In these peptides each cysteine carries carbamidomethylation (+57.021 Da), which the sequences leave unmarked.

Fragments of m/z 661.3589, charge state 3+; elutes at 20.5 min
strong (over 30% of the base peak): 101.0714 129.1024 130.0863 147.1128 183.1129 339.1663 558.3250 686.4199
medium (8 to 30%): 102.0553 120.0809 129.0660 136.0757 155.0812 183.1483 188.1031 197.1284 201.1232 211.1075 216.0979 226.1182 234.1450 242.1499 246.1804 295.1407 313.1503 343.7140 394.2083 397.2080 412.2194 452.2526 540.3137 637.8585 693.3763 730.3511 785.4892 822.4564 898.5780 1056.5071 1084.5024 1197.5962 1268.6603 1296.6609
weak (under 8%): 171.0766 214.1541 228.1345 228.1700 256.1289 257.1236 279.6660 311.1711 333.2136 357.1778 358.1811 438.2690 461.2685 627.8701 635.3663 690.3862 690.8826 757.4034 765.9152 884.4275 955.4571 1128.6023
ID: unknown
Precursor neutral mass: 1981.055 Da

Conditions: Enzyme used for proteolysis: trypsin. Spectra from Q Exactive HF, fragmentation method HCD.